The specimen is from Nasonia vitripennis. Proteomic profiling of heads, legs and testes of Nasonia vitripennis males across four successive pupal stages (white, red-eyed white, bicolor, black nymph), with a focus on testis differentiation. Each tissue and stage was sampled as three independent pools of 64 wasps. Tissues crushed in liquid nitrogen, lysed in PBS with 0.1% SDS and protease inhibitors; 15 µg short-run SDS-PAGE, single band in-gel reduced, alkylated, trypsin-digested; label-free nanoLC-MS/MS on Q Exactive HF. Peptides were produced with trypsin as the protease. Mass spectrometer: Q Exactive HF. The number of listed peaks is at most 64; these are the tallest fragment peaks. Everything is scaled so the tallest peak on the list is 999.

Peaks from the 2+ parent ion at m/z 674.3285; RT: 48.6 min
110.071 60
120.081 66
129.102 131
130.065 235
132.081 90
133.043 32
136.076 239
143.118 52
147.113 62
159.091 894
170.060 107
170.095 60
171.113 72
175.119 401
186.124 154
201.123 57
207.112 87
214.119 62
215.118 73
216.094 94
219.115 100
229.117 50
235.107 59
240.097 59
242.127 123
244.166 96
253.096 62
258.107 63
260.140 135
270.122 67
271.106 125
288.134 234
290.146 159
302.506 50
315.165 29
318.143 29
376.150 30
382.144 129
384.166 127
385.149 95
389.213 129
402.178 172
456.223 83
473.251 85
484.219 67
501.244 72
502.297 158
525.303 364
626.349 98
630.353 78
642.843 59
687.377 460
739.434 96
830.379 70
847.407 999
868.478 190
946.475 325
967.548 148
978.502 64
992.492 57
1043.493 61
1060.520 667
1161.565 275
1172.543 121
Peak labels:
ion	m/z
imm C(cam)	133.043
imm W	159.091
y1	175.119
int NV-CO	186.124
int NV	214.119
a2	260.140
b2-H2O	270.122
b2	288.134
y2	290.146
int TNV	315.165
b3-H2O	384.166
b3-NH3	385.149
y3	389.213
b3	402.178
a4	473.251
b4-NH3	484.219
b4	501.244
y4	502.297
y5	630.353
y6	687.377
y7-NH3	830.379
y7	847.407
y8	946.475
y9-NH3	1043.493
y9	1060.520
y10	1161.565
Proposed sequence: WTNVC(+57.02)GQLVDR (firm, 99%)
Mods: carbamidomethylation on C5 | Molecular formula: C57H90N18O18S | Monoisotopic mass: 1346.6401 Da | Precursor error: +1.7 ppm | Species: Nasonia vitripennis | Measured neutral mass: 1346.642 Da
Further peaks fit a co-eluting peptide: YAM(+15.99)VELTPPSPK, 2+, precursor 674.85. Ions: y1 147.113, b2 235.107, y2 244.166, b3 382.144, y5 525.303, y6 626.349, y7 739.434, y8 868.478, y9 967.548